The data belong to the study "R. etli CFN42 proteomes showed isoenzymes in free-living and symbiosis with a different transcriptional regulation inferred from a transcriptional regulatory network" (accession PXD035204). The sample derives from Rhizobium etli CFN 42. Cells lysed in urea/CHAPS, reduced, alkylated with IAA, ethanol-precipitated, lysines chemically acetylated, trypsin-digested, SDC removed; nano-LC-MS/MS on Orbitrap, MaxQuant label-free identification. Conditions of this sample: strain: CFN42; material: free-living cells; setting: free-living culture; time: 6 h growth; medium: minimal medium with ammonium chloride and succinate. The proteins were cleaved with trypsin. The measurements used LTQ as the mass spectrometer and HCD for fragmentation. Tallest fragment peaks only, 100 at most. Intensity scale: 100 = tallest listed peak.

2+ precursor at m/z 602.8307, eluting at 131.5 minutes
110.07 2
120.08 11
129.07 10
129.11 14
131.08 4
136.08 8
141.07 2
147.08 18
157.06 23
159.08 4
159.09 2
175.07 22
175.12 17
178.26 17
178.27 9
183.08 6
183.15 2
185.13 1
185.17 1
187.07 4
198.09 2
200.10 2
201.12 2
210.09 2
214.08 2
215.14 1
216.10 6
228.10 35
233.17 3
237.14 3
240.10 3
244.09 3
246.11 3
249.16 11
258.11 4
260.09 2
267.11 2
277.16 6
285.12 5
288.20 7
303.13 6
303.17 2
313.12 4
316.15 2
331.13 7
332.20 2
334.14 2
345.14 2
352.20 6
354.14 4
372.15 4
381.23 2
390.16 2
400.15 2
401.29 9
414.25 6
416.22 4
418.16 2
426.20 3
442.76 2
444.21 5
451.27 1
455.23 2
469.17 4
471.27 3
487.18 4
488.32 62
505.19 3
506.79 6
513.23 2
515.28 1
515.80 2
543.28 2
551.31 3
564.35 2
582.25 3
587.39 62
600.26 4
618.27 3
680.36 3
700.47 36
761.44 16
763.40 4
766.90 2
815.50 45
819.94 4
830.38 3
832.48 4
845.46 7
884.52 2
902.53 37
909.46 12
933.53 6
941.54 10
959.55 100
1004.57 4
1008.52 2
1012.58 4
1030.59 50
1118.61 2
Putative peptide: SSAGSDLVSLLR [99%]
Formula: C50H89N15O19
Monoisotopic mass: 1203.6459 Da
Matched intensity: 71%
Bonds covered: 10 of 11
Taxon: Rhizobium etli
Fragment matches: y1 (175.12), y2 (288.20), y3 (401.29), y4 (488.32), y5 (587.39), y6 (700.47), y7 (815.50), y8 (902.53), y9 (959.55), y10 (1030.59), y10++ (515.80), b2 (175.07), b3 (246.11), b4 (303.13), b5 (390.16), b6 (505.19), b7 (618.27), y8-H2O (884.52), y8-H2O++ (442.76), y9-H2O (941.54), y9-H2O++ (471.27), y10-H2O (1012.58), y10-H2O++ (506.79), b2-H2O (157.06), b3-H2O (228.10), b4-H2O (285.12), b5-H2O (372.15), b6-H2O (487.18), b7-H2O (600.26), a2 (147.08), internal AG (129.07), internal SA-CO (131.08), internal SA-H2O (141.07), internal SA (159.08), internal SAG-H2O (198.09), internal SL (201.12), internal SAG (216.10), internal GSD (260.09), internal SDL (316.15), internal AGSD (331.13)
Probably co-isolated: LYLDWNATAPLHPAAR, 3+, precursor 603.65. Ions: b2 (277.16), y4 (414.25), y5 (551.31), y7 (761.44), y8 (832.48), y9 (933.53), y10 (1004.57), y11 (1118.61)